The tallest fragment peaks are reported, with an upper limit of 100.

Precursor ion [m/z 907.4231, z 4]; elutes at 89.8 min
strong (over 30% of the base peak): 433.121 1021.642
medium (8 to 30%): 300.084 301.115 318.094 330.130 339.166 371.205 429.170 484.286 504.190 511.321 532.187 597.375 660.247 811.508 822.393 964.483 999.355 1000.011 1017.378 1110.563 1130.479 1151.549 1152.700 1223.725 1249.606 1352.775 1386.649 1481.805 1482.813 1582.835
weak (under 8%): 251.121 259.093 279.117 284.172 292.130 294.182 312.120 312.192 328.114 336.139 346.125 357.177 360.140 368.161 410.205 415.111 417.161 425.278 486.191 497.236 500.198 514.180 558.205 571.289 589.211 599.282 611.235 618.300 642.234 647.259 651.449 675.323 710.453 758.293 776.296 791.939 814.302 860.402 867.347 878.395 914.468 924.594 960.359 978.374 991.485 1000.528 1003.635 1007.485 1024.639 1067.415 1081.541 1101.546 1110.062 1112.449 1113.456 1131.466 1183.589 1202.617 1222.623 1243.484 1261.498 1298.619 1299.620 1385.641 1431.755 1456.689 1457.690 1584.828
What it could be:
  DSDDVGAGDQGIMFGYATDETEEAMPLTLLLSHK (99%)
Calculated mass: 3625.6440 Da
Precursor mass error: +5.3 ppm
Backbone bonds with an ion: 26 of 33
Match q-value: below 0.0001
Ions assigned: 284.172 y2 | 371.205 y3 | 484.286 y4 | 597.375 y5 | 710.453 y6 | 811.508 y7 | 924.594 y8 | 1021.642 y9 | 511.321 y9++ | 1152.700 y10 | 1223.725 y11 | 1352.775 y12 | 1481.805 y13 | 1582.835 y14 | 791.939 y14++ | 964.483 y17++ | 1000.011 y18++ | 1081.541 y19++ | 1110.062 y20++ | 1183.589 y21++ | 318.094 b3 | 433.121 b4 | 532.187 b5 | 589.211 b6 | 660.247 b7 | 960.359 b10 | 1017.378 b11 | 1130.479 b12 | 1261.498 b13 | 1003.635 y9-H2O | 991.485 y18-NH3++ | 1101.546 y20-NH3++ | 300.084 b3-H2O | 415.111 b4-H2O | 514.180 b5-H2O | 642.234 b7-H2O | 999.355 b11-H2O | 1112.449 b12-H2O | 1243.484 b13-H2O | 251.121 int(MF-CO) | 259.093 int(EE) | 279.117 int(MF) | 292.130 int(GYA) | 294.182 int(PLT-H2O) | 301.115 int(GDQ) | 312.192 int(PLT) | 328.114 int(TDE-H2O) | 330.130 int(DDV) | 336.139 int(MFG) | 346.125 int(TDE) | 360.140 int(ETE) | 368.161 int(FGY) | 417.161 int(SDDV) | 425.278 int(PLTL) | 651.449 int(PLTLLL) | 1110.563 y20++ 13C | 1113.456 b12-H2O 13C | 1482.813 y13 13C
Probably co-isolated: EVQASFETVFGGNWNK, charge 2, m/z 906.93; its peaks: 357.177 b3 | 618.300 y5 | 675.323 y6 | 822.393 y7 | 1151.549 y10 | 1298.619 y11 | 1456.689 y13

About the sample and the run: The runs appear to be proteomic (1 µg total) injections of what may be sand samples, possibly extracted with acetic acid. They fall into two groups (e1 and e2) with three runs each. Protein digestion was performed with trypsin. The spectra were recorded with HCD fragmentation.